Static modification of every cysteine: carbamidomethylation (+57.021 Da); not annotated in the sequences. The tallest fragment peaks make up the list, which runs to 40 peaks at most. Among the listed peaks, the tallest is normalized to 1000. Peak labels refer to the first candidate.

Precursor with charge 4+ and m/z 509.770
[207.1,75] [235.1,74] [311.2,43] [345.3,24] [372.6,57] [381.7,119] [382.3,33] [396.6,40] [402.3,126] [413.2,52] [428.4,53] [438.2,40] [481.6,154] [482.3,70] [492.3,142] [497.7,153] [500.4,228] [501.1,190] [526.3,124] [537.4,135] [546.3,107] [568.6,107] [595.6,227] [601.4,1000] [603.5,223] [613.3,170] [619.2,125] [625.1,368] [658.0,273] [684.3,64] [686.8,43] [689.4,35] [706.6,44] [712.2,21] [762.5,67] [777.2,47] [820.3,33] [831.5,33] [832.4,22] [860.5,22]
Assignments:
ion	m/z
y6	762.5
y6(2+)	381.7
y7(2+)	438.2
y8(2+)	481.6
y9(2+)	546.3
y10(2+)	603.5
y12(2+)	712.2
y13(2+)	777.2
y15(3+)	601.4
y16(3+)	625.1
b2	235.1
b5	613.3
b6	684.3
b7	831.5
a2	207.1
b14(3+) or y9-H2O(2+)	537.4
b7 isotope	832.4
Putative peptide: YALK(+8)EAFNESIPHTIER(+10) [uncertain]; else YALK(+8)EAFNESIPHTLER(+10) [uncertain]
Leucine and isoleucine cannot be told apart here.
Precursor neutral mass: 2035.051 Da

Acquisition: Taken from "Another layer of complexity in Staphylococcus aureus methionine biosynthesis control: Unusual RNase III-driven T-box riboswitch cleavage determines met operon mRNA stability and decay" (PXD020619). The sample was sourced from Staphylococcus aureus subsp. aureus str. Newman. Recorded for this sample: strain: Newman; material: cells; medium: chemically defined medium without methionine; treatment: methionine addition after methionine deprivation; dose: 10 mM methionine. Cleaved with trypsin. Fragment masses are of low resolution, good to about 0.5 m/z.